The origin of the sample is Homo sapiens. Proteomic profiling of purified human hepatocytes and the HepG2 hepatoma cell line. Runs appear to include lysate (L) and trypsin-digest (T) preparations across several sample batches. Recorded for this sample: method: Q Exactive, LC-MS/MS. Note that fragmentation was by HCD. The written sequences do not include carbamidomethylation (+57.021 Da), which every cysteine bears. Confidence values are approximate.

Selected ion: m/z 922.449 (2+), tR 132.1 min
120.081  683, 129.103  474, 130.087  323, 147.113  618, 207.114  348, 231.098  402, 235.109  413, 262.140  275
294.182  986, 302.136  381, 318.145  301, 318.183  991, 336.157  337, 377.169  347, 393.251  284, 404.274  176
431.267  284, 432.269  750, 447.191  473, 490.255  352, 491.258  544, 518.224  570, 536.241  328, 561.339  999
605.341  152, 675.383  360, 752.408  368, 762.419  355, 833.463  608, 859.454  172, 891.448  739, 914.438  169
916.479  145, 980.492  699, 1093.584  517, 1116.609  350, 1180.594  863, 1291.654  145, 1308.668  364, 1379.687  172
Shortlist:
- SFTEAQSLM[+15.9949]ASNPAVFK (high)
Elemental formula: C81H126N20O27S
Explained intensity: 75%
Cleavages seen: 14 of 16
Protein: Urocanate hydratase (UROC1, Q96N76)
Taxon: Homo sapiens
Measured neutral mass: 1842.883 Da
Labelled peaks: 120.081 [F immonium], 129.103 [y1-H2O], 130.087 [y1-NH3], 147.113 [y1], 207.114 [a2], 231.098 [TE internal], 235.109 [b2], 294.182 [y2], 302.136 [TEA internal], 318.145 [b3-H2O], 318.183 [AVF internal], 336.157 [b3], 393.251 [y3], 447.191 [b4-H2O], 518.224 [b5-H2O], 536.241 [b5], 561.339 [y5], 675.383 [y6], 762.419 [y7], 833.463 [y8], 980.492 [y9], 1093.584 [y10], 1116.609 [y11-CH4SO], 1180.594 [y11], 1291.654 [y12-NH3], 1308.668 [y12], 1379.687 [y13]